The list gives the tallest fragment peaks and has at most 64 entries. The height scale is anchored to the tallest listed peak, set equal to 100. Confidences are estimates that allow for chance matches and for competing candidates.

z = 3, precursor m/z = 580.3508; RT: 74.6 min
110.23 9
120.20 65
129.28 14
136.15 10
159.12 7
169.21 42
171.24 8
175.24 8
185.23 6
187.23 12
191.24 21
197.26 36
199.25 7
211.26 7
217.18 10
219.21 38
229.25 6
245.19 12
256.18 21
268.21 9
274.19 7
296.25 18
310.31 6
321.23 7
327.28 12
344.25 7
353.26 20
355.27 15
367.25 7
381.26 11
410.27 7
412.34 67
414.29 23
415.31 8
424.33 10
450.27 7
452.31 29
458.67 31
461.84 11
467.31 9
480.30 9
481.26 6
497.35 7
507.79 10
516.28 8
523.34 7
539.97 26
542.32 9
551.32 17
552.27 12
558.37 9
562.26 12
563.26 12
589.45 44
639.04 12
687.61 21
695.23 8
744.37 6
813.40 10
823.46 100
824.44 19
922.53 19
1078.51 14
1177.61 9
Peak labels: {"175.24": "y1 +R", "159.12": "y3^2 +AA", "414.29": "y4 +P", "542.32": "y5 +K", "823.46": "y8 +PAI", "412.34": "y8^2", "922.53": "y9 +V", "461.84": "y9^2", "1078.51": "y11 +GV", "539.97": "y11^2", "1177.61": "y12 +V", "589.45": "y12^2", "639.04": "y13^2 +V", "687.61": "y14^2 +P", "219.21": "b2 +FA", "110.23": "b2^2", "562.26": "b5 +FPV", "458.67": "b9^2 or y14^3", "507.79": "y15^3 or b10^2", "120.20": "F immonium", "415.31": "y4 13C", "824.44": "y8 13C"}
Likeliest peptide: FAFPVVGVVPAIKPAAR
Confidence in the match: confident, 99%
Error: +0.7 ppm | Intensity explained: 53% | Stretches of unproven order: F1-A2, G7-V8, P10-I12

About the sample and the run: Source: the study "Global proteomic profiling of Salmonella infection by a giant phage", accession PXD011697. In terms of species, the sample is from Salmonella phage SPN3US. Experimental condition: material: cells; medium: M9CA medium with glucose. Protein digestion was performed with trypsin. Instrument of acquisition: Orbitrap Fusion Lumos. The fragment scans are low resolution (about ±0.5 m/z).